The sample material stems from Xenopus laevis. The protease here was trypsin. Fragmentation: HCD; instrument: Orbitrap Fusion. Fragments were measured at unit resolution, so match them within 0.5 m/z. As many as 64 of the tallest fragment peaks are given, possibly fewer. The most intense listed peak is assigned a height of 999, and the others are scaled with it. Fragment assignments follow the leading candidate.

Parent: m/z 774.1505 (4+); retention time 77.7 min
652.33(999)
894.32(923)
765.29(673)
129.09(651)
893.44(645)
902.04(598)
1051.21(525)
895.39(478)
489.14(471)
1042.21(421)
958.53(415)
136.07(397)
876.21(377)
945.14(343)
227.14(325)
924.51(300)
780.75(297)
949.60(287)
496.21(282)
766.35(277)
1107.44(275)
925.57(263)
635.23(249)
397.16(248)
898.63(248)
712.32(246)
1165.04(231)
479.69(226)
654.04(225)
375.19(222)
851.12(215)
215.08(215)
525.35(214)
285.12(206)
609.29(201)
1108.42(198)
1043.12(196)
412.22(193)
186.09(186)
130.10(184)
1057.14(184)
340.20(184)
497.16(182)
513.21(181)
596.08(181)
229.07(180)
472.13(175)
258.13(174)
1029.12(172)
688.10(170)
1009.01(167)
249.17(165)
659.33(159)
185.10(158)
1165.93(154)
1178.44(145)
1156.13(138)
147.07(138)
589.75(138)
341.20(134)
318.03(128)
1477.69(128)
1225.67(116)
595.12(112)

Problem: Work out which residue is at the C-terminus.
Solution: Residue: lysine (K).

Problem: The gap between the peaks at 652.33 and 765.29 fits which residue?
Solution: The interval measures 112.96 and matches leucine or isoleucine (L/I), residue mass 113.08.

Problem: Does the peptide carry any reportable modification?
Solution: No, nothing to report.

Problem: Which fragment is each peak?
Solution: {"y1-H2O": 129.09, "Imm-Y": 136.07, "y1": 147.07, "b2": 186.09, "b3": 285.12, "y3": 318.03, "y4": 375.19, "b4-NH3": 397.16, "y5-NH3": 472.13, "y5": 489.14, "b5-NH3": 496.21, "b5": 513.21, "y12(2+)": 589.75, "b6-NH3": 609.29, "y6-NH3": 635.23, "y6": 652.33, "y7": 765.29, "y7 13C": 766.35, "y8": 894.32, "y8 13C": 895.39, "b16(2+)": 902.04, "b17-H2O(2+)": 949.60, "b17(2+)": 958.53, "b20-H2O(2+)": 1042.21, "b20(2+)": 1051.21, "y11": 1107.44, "y11 13C": 1108.42, "b22-H2O(2+)": 1156.13, "b22(2+)": 1165.04, "y12": 1178.44, "b11 or y23-H2O(2+)": 1225.67}

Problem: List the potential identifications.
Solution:
- QGVEVIIDKENHLTPEIAGGVELYNGNGK (prob. 99%)

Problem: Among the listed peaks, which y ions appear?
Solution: y1, y3, y4, y5, y6, y7, y8, y11 and y12.

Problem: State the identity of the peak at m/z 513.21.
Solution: m/z 513.21: b5, the first 5 residues (QGVEV), charge 1+.

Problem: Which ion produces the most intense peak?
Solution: It is y6 at m/z 652.33: the last 6 residues (YNGNGK), charge 1+.